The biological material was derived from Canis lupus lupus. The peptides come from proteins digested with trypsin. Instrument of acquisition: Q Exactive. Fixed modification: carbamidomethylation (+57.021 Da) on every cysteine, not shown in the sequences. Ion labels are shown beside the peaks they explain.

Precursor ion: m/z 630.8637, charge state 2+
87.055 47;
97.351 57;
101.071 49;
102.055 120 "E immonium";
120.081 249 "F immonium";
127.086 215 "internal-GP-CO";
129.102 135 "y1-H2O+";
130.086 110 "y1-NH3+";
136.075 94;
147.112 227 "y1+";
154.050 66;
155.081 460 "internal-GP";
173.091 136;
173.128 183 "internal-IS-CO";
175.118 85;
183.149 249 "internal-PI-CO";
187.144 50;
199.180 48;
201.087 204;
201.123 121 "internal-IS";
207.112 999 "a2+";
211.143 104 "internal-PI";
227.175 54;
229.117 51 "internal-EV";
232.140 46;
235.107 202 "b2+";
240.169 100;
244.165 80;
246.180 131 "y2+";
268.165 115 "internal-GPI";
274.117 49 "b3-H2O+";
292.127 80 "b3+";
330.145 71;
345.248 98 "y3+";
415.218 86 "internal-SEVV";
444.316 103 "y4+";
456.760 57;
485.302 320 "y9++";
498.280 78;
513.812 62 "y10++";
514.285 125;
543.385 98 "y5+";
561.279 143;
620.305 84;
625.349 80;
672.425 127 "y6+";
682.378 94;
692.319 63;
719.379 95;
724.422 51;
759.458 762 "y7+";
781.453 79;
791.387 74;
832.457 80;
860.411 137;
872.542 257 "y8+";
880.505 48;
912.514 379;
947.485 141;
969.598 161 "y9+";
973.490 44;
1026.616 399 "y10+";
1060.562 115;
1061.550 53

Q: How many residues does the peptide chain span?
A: 12 residues in total.

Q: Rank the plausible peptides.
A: SFGPISEVVVVK
Chance of being right: 99%
Further peaks fit a co-eluting peptide: AEIDLVCELAK [z=2] - b2+ (201.087), y5+ (620.305), y7+ (832.457), y8+ (947.485), y9+ (1060.562)